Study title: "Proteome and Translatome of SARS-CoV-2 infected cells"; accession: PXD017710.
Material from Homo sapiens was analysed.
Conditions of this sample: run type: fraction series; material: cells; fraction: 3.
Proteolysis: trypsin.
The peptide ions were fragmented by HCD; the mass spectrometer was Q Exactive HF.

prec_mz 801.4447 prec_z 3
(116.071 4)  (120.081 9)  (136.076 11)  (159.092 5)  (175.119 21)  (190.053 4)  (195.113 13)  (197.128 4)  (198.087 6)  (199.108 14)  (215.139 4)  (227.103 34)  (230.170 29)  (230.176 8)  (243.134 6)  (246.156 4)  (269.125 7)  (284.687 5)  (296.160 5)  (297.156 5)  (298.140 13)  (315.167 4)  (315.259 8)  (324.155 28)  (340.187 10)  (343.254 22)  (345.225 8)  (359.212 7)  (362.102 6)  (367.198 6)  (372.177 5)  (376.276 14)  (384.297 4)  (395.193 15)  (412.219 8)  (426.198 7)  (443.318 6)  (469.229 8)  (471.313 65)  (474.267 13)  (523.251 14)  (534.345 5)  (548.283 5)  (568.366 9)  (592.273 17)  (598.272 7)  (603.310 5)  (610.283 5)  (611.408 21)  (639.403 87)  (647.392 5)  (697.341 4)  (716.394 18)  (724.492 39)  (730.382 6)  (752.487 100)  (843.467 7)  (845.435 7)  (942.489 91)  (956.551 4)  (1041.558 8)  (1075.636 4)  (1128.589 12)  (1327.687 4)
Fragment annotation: y1 +R at 175.119; y2 +A at 246.156; y3 +V at 345.225; y4 +E at 474.267; y5 +E at 603.310; y6 +L at 716.394; y7 +E at 845.435; y8 +P at 942.489; y9 +V at 1041.558; y10 +S at 1128.589; y12 +AQ at 1327.687; b1 +(tmt)-L at 343.254; b2 +Q at 471.313; b3 +P at 568.366; b4 +A at 639.403; b5 +L at 752.487; b8 +PPE at 1075.636; a1 at 315.259; a2 at 443.318; a4 at 611.408; a5 at 724.492; PP internal at 195.113; VP internal at 197.128; PE-28 internal at 199.108; EL-28 internal at 215.139; PE internal at 227.103; EL internal at 243.134; QPA internal at 297.156; PEA internal at 298.140; QSV internal at 315.167; PPE internal at 324.155; PEL internal at 340.187; ELE internal at 372.177; PPEA internal at 395.193; QSVP internal at 412.219; PEAQ internal at 426.198; PELE internal at 469.229; PPEAQ internal at 523.251; PELEE internal at 598.272; PPEAQS internal at 610.283; PELEEV internal at 697.341; whole tag at 230.170
Call: (tmt)-LQPALPPEAQSVPELEEVAR
Reliability: very high, 99%
Modifications: a TMT 6/10/11-plex tag on the N-terminus
Formula: C104[13C]4H177N26[15N]O34
Calculated mass: 2401.3056 Da
Share of listed intensity explained: 84%
Cleavages seen: 16 of 19
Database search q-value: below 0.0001
Organism: Homo sapiens
Neutral mass: 2401.312 Da